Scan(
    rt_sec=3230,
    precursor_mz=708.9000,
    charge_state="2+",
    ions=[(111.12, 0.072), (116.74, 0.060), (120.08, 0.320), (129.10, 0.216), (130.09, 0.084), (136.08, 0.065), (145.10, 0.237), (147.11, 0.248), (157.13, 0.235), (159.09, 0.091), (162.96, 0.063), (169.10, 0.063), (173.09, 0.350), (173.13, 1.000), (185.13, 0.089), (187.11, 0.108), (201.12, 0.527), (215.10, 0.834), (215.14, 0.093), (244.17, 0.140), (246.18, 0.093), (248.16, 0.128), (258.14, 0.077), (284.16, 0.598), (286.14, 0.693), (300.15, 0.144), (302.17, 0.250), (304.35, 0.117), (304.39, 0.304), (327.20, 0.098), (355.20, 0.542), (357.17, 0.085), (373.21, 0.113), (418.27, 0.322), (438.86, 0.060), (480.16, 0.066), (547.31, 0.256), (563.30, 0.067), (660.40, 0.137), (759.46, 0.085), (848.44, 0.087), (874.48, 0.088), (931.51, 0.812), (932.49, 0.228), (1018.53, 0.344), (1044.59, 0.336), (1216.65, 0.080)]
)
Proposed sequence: SLTALGDVIEGLTK
Confidence: 0.50
Other possibilities: SLTALGDVIEGITK (0.50)
Neutral mass: 1415.785 Da
Labelled peaks (top candidate): 129.10: y1-H2O | 130.09: y1-NH3 | 145.10: TA-CO internal | 147.11: y1 | 157.13: AL-CO internal | 173.09: TA internal | 173.13: a2 | 185.13: AL internal | 187.11: DV-CO internal | 201.12: b2 | 215.10: DV internal | 215.14: LT internal | 248.16: y2 | 284.16: b3-H2O | 286.14: LGD internal | 300.15: IEG internal | 302.17: b3 | 355.20: b4-H2O | 357.17: ALGD internal | 373.21: b4 | 418.27: y4 | 547.31: y5 | 660.40: y6 | 759.46: y7 | 874.48: y8 | 931.51: y9 | 1044.59: y10 | 1216.65: y12

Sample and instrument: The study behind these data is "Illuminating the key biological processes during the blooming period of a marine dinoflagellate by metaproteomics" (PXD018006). Species: Prorocentrum donghaiense. Conditions of this sample: material: cells (field phytoplankton); setting: coastal sea, dinoflagellate bloom area; extract: tryptic peptides, high-pH reversed-phase fraction. The digesting enzyme was trypsin. Spectra were recorded on Q Exactive HF using HCD fragmentation.